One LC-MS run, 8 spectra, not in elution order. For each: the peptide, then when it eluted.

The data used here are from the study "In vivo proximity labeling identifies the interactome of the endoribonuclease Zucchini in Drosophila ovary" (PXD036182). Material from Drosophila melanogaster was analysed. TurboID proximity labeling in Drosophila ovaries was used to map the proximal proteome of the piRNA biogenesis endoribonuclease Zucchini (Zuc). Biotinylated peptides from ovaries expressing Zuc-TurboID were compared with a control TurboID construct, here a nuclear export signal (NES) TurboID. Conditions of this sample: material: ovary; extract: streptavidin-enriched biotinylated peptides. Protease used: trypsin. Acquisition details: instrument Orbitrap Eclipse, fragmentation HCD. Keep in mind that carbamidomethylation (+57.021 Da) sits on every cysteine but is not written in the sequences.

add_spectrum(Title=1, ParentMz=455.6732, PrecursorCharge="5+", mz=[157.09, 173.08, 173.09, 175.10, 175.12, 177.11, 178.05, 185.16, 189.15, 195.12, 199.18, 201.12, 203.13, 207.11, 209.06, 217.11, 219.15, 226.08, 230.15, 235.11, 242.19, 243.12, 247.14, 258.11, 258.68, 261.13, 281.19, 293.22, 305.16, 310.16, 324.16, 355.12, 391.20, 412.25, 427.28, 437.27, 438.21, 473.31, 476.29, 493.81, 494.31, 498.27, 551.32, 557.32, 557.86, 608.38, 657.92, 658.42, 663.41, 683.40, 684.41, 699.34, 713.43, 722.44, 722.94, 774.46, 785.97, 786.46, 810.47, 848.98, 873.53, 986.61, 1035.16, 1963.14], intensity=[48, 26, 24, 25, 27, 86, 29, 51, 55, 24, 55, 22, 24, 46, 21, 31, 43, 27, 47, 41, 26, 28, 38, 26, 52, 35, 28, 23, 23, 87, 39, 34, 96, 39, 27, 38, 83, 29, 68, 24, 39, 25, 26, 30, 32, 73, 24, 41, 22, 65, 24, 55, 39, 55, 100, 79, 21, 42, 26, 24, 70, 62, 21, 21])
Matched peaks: {"y6": 774.46, "y7 +V": 873.53, "y7++": 437.27, "y8 +I": 986.61, "y8++": 493.81, "y9++ +K": 557.86, "y10++ +T": 608.38, "y11++ +V": 657.92, "y12++ +E": 722.44, "y14++ +GA": 786.46, "b2 +LK": 242.19, "b3++ +Y": 203.13, "b4 +A": 476.29, "y12-H2O++": 713.43, "internal GAE": 258.11}
Call: LKYALNGAEVTKIVMQRLVK (very strong, 99%)
Retention time: 49.5 min

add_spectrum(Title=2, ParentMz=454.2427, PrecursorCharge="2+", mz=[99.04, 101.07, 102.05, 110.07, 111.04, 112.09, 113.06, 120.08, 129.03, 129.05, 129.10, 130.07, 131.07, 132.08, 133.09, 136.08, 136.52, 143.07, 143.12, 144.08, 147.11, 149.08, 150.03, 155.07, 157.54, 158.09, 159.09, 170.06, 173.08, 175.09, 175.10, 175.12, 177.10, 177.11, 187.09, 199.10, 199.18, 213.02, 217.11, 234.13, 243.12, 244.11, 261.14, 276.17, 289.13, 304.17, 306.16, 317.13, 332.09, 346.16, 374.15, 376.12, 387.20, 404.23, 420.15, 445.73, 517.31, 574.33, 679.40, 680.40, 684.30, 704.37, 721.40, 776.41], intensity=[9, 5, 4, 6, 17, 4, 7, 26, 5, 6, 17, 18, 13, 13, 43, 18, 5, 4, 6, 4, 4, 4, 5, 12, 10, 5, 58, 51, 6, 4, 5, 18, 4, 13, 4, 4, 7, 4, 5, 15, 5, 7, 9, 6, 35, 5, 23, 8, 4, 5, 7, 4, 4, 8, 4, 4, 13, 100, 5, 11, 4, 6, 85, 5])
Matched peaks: {"y1 +R": 175.12, "y2 +T": 276.17, "y3 +Q": 404.23, "y4 +L": 517.31, "y5 +G": 574.33, "y6 +F": 721.40, "y1-NH3": 158.09, "y3-NH3": 387.20, "y6-NH3": 704.37, "a2": 306.16, "precursor-NH3++": 445.73, "imm. Q": 101.07, "imm. R-NH3": 112.09, "imm. F": 120.08, "imm. W": 159.09}
Call: WFGLQTR (very strong, 99%)
Retention time: 34.1 min

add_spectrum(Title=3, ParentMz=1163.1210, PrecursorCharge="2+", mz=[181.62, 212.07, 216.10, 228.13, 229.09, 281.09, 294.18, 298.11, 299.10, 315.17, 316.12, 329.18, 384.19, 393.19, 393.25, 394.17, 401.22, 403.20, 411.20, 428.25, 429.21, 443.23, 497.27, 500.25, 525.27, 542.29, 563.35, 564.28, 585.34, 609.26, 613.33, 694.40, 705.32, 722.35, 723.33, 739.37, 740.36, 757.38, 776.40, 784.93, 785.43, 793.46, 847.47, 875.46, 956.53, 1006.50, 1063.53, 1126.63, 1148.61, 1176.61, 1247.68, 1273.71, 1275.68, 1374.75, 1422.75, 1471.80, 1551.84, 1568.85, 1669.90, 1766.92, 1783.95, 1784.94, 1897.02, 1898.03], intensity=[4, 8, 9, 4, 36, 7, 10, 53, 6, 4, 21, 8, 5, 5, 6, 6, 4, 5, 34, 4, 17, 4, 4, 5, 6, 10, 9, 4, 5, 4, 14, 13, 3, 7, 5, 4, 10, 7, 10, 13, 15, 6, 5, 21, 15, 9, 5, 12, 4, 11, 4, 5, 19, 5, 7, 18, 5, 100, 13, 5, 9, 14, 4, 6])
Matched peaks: {"y2 +FK": 294.18, "y3 +V": 393.25, "y5 +GL": 563.35, "y6 +M": 694.40, "y7 +V": 793.46, "y8 +Y": 956.53, "y10 +GI": 1126.63, "y11 +F": 1273.71, "y12 +T": 1374.75, "y13 +P": 1471.80, "y14 +P": 1568.85, "y14++": 784.93, "y15 +T": 1669.90, "y16 +N": 1783.95, "y17 +L": 1897.02, "b2 +NN": 229.09, "b3 +S": 316.12, "b4 +L": 429.21, "b5 +L": 542.29, "b7 +NT": 757.38, "y14-NH3": 1551.84, "y16-NH3": 1766.92, "b2-NH3": 212.07, "b3-H2O": 298.11, "b3-NH3": 299.10, "b4-H2O": 411.20, "b5-NH3": 525.27, "b7-H2O": 739.37, "b7-NH3": 740.36, "internal NT": 216.10, "internal LN": 228.13, "internal NSL": 315.17, "internal LNT": 329.18, "internal VMGL": 401.22, "internal PTFG": 403.20, "internal NSLL": 428.25, "internal PPTF": 443.23, "internal PPTFG": 500.25, "internal PPTFGI": 613.33, "y14++ isotope": 785.43, "y16 isotope": 1784.94, "y17 isotope": 1898.03}
Call: NNSLLNTPPTFGIYVMGLVFK (very strong, 99%)
Retention time: 96.4 min

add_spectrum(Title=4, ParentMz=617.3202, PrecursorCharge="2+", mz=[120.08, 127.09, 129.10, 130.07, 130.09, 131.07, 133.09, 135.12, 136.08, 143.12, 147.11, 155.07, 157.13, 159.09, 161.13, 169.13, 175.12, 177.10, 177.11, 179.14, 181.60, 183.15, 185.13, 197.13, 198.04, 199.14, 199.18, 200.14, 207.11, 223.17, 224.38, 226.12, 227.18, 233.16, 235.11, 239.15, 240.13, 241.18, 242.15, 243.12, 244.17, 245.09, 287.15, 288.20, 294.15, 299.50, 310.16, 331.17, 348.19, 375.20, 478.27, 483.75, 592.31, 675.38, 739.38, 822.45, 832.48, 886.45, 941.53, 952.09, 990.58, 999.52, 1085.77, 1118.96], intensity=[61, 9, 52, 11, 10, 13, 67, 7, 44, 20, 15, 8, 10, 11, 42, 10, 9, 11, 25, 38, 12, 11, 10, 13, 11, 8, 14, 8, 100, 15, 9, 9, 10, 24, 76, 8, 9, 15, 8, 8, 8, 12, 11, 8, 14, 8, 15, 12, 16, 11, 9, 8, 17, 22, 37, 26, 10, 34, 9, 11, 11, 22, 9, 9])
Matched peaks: {"y1 +K": 147.11, "y2 +M[Oxidation]": 294.15, "y4 +LA": 478.27, "y5 +N": 592.31, "y6 +F": 739.38, "y7 +F": 886.45, "y8 +L": 999.52, "b2 +SF": 235.11, "b3 +L": 348.19, "y1-H2O": 129.10, "y1-NH3": 130.09, "y6-CH4SO": 675.38, "y7-CH4SO": 822.45, "a2": 207.11, "internal FNL": 375.20, "imm. F": 120.08}
Call: SFLFFNLAM[Oxidation]K (very strong, 99%)
Retention time: 65.0 min

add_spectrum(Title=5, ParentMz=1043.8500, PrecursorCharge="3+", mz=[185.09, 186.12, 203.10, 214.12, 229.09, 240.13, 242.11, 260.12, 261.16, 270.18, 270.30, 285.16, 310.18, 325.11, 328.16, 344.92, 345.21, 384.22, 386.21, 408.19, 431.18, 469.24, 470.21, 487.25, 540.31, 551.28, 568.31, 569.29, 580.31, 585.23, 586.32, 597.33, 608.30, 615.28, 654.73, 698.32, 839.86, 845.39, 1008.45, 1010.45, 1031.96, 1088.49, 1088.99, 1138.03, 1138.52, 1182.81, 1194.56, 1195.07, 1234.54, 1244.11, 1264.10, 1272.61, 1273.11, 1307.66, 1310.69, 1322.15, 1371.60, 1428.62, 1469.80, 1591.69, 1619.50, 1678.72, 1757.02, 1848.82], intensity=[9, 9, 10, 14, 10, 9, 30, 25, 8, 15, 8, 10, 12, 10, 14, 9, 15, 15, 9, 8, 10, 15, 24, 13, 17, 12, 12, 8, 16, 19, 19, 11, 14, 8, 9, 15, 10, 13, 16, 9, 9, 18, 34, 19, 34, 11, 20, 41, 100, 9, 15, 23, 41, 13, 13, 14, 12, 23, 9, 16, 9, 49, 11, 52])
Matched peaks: {"y2 +YK": 310.18, "y3 +C": 470.21, "y4 +D": 585.23, "y5 +L": 698.32, "y6 +F": 845.39, "y7 +Y": 1008.45, "y9 +PE": 1234.54, "y10 +H": 1371.60, "y11 +G": 1428.62, "y12 +Y": 1591.69, "y13 +S": 1678.72, "y13++": 839.86, "y15 +GI": 1848.82, "y18++ +NNV": 1088.49, "y19++ +V": 1138.03, "y20++ +L": 1194.56, "y21++ +V": 1244.11, "y22++ +G": 1272.61, "y23++ +V": 1322.15, "b2 +TT": 203.10, "b3 +G": 260.12, "b5 +LN": 487.25, "b6 +V": 586.32, "y22-NH3++": 1264.10, "b2-H2O": 185.09, "b3-H2O": 242.11, "b5-H2O": 469.24, "b6-H2O": 568.31, "b6-NH3": 569.29, "internal NV-CO": 186.12, "internal NV": 214.12, "internal NN": 229.09, "internal FL": 261.16, "internal GVL": 270.18, "internal GLN": 285.16, "internal VNN": 328.16, "internal GLNV": 384.22, "internal TGLN": 386.21, "y18++ isotope": 1088.99, "y19++ isotope": 1138.52, "y20++ isotope": 1195.07, "y22++ isotope": 1273.11}
Call: TTGLNVGVLVNNVGISYGHPEYFLDCYK (very strong, 99%)
Retention time: 61.2 min

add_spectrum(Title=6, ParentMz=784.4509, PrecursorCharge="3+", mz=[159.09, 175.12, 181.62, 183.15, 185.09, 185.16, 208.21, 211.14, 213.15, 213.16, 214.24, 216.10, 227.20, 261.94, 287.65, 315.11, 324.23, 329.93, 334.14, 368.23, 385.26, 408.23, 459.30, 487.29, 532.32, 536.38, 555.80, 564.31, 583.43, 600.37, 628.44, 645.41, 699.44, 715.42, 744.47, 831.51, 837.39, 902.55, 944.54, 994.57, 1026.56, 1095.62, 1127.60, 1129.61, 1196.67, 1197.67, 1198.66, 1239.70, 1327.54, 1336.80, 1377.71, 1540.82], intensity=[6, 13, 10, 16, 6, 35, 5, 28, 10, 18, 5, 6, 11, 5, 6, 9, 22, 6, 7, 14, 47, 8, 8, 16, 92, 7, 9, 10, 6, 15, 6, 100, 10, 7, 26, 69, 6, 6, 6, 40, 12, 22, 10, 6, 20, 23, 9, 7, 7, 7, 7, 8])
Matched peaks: {"y1 +R": 175.12, "y3 +PI": 385.26, "y4 +F": 532.32, "y5 +L": 645.41, "y6 +V": 744.47, "y7 +S": 831.51, "y8 +Y": 994.57, "y9 +T": 1095.62, "y10 +T": 1196.67, "b2 +LV": 213.16, "b5 +PLL": 536.38, "b6 +Y": 699.44, "y3-NH3": 368.23, "b11-NH3": 1239.70, "a2": 185.16, "internal PL-CO": 183.15, "internal PL": 211.14, "internal NT": 216.10, "internal PLL": 324.23, "internal PLLY": 487.29, "internal PLLYL": 600.37, "y10 isotope": 1197.67}
Call: LVPLLYLNTQTTYSVLFPIR (very strong, 99%)
Retention time: 86.6 min

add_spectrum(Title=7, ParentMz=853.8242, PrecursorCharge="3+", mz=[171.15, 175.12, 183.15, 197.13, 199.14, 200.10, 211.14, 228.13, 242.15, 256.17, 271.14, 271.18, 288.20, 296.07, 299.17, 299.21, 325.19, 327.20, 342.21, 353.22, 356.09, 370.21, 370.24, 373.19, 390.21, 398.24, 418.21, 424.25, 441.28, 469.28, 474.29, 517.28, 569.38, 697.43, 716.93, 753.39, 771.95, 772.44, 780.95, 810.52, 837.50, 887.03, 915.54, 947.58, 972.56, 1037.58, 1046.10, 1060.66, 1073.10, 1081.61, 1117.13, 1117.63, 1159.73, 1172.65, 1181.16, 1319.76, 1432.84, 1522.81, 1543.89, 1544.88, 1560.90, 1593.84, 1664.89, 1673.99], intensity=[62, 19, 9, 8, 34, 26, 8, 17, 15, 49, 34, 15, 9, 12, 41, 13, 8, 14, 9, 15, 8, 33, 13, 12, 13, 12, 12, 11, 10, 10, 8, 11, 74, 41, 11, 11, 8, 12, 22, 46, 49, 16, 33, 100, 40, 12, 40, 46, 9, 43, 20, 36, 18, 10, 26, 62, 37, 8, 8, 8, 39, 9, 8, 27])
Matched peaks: {"y1 +R": 175.12, "y2 +I": 288.20, "y5 +PAI": 569.38, "y6 +Q": 697.43, "y7 +L": 810.52, "y8 +H": 947.58, "y8++": 474.29, "y9 +I": 1060.66, "y10 +V": 1159.73, "y11 +C": 1319.76, "y12 +L": 1432.84, "y12++": 716.93, "y13 +Q": 1560.90, "y13++": 780.95, "y14 +I": 1673.99, "y14++": 837.50, "y15++ +V": 887.03, "y16++ +G": 915.54, "y17++ +N": 972.56, "y18++ +F": 1046.10, "y19++ +A": 1081.61, "y20++ +A": 1117.13, "y22++ +GA": 1181.16, "b2 +VV": 199.14, "b3 +G": 256.17, "b4 +A": 327.20, "b5 +A": 398.24, "b6 +A": 469.28, "y2-NH3": 271.18, "y13-NH3": 1543.89, "y13-NH3++": 772.44, "y18-NH3++": 1037.58, "y19-NH3++": 1073.10, "y22-NH3++": 1172.65, "a2": 171.15, "a4": 299.21, "a5": 370.24, "a6": 441.28, "internal GAA": 200.10, "internal VGA": 228.13, "internal IQ": 242.15, "internal NGV": 271.14, "internal VGAA": 299.17, "internal LCV": 373.19, "internal FNGV": 418.21, "y20++ isotope": 1117.63, "y13-NH3 isotope": 1544.88}
Call: VVGAAAFNGVIQLCVIHLQPAIIR (very strong, 99%)
Retention time: 71.0 min

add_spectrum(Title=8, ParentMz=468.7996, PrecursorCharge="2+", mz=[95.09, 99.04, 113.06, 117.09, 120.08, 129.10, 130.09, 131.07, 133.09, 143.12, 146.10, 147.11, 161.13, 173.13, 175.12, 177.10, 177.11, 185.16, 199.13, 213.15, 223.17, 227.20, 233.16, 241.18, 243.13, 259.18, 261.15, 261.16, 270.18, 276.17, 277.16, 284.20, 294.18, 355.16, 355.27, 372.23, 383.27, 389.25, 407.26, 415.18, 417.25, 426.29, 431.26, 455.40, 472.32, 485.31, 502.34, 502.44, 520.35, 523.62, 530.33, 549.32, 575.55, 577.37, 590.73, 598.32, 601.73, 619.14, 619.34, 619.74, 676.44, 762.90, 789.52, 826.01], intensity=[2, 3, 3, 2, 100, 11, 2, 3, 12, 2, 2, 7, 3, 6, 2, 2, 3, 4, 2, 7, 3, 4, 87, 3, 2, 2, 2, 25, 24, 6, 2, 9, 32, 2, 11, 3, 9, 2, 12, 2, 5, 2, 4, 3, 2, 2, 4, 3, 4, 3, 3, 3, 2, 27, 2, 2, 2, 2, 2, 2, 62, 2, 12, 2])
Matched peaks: {"y1 +K": 147.11, "y2 +F": 294.18, "y3 +I": 407.26, "y4 +L": 520.35, "y5 +G": 577.37, "y6 +V": 676.44, "y7 +L": 789.52, "b2 +FL": 261.16, "b4 +VG": 417.25, "b5 +L": 530.33, "y1-H2O": 129.10, "y1-NH3": 130.09, "y2-H2O": 276.17, "y2-NH3": 277.16, "y3-H2O": 389.25, "y4-H2O": 502.34, "a2": 233.16, "internal LVG": 270.18, "internal GLI": 284.20, "internal LVGL": 383.27, "internal GLIF": 431.26, "imm. F": 120.08}
Call: FLVGLIFK (very strong, 99%)
Retention time: 65.2 min